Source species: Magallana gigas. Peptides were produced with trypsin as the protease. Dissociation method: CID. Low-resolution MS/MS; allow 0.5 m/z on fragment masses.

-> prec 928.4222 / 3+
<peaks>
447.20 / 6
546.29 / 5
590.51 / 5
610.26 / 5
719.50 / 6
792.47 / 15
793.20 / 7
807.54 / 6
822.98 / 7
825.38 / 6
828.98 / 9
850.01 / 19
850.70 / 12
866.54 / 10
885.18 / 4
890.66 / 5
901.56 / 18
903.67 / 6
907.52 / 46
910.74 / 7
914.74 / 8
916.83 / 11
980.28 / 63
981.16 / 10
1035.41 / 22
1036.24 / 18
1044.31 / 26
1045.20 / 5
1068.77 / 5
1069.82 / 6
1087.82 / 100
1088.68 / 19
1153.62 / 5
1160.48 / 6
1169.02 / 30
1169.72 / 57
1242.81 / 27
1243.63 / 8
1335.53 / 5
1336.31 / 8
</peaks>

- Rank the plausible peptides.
  LGEM[+15.9949]YSQLFDDEWSEAFEAFKPK
Posterior probability: 99%
Next best: nothing close

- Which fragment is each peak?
  m/z 447.20: b4
m/z 590.51: y5
m/z 610.26: b5
m/z 719.50: y6
m/z 792.47: y13++
m/z 825.38: b7
m/z 828.98: y20+++
m/z 850.01: y14++
m/z 866.54: y7
m/z 980.28: y16++
m/z 1035.41: y17-H2O++ or y17-NH3++
m/z 1044.31: y17++
m/z 1087.82: y18++
m/z 1153.62: y10
m/z 1169.02: y19++
m/z 1242.81: y20++
m/z 1335.53: y22++

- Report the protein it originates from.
  Mitochondria-eating protein C-terminal domain-containing protein (CGI_10011344, K1Q868), residues 970 to 992 (not unique: other genes encoding it, 5).

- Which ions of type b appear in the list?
  b4, b5 and b7.

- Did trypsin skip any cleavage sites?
  No site was missed.